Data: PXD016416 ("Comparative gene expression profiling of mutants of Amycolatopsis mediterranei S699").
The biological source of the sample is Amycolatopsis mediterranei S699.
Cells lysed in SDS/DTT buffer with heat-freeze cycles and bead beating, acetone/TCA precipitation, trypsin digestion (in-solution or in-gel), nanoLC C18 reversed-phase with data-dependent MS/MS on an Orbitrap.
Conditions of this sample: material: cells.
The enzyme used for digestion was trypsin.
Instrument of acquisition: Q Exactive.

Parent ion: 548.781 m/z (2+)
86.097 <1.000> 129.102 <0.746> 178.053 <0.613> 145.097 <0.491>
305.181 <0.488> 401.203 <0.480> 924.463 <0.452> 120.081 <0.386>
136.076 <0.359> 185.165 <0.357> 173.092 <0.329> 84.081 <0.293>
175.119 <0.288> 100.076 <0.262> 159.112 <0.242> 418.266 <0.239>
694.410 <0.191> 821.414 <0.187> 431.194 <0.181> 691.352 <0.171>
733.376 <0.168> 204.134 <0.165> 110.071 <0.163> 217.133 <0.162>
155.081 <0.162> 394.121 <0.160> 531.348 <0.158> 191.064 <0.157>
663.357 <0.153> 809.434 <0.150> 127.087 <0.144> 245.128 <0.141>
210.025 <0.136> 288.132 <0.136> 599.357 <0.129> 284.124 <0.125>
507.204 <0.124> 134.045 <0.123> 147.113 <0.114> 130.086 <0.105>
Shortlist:
1. ATDDYLITGK | 0.99
Modified residues: none
Chemical formula: C48H77N11O18
Share of listed intensity explained: 54%
Protein match: Peptidase/hydrolase (RAM_39340, A0A9R0UCZ7)
Organism: Amycolatopsis mediterranei
Order not shown by the fragments: A1-T2
Assigned peaks: 147.113 y1; 204.134 y2; 305.181 y3; 418.266 y4; 531.348 y5; 694.410 y6; 809.434 y7; 924.463 y8; 173.092 b2; 129.102 y1-18; 130.086 y1-17; 155.081 b2-18; 145.097 a2; 394.121 internal-DDY; 507.204 internal-DDYL; 84.081 K-17 immonium; 86.097 L/I immonium; 136.076 Y immonium